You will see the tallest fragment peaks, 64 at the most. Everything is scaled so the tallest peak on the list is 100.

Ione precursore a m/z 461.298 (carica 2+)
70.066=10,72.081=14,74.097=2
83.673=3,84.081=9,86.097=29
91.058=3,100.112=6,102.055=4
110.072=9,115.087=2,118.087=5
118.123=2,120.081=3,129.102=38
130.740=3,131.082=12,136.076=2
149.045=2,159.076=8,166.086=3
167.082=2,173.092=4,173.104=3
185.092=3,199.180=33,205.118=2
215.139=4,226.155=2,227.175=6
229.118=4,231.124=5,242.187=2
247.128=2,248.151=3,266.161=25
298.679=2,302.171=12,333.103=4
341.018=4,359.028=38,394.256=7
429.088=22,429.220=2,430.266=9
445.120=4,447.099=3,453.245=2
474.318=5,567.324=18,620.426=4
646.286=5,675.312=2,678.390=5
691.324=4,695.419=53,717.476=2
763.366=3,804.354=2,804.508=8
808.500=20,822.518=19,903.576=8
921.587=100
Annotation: y1 +V = 118.09 | y2 +S = 205.12 | y3 +P = 302.17 | y4 +K = 430.27 | y5 +H = 567.32 | y6 +K = 695.42 | y7 +I = 808.50 | b2 +LI = 227.18 | b5 +KHK = 620.43 | b6 +P = 717.48 | b7 +S = 804.51 | y6-NH3 = 678.39 | b4-H2O = 474.32 | a2 = 199.18 | precursor = 921.59 | internal-KHK = 394.26 | imm P = 70.07 | imm V = 72.08 | imm K-NH3 = 84.08 | imm L/I = 86.10 | imm H = 110.07
Suggested sequence: LIKHKPSV
How sure: 99%
Monoisotopic mass: 920.5807 Da; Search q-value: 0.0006; Observed mass: 920.581 Da; Residues whose order the peaks leave open: none

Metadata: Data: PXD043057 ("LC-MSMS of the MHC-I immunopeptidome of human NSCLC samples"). Sampled organism(s): Homo sapiens. Conditions of this sample: material: lung tumor tissue; clinical group: non-small cell lung carcinoma; extract: MHC class I immunoprecipitation (W6/32), eluted peptides. Proteolytic digestion was not part of the sample preparation. Data acquired on orbitrap.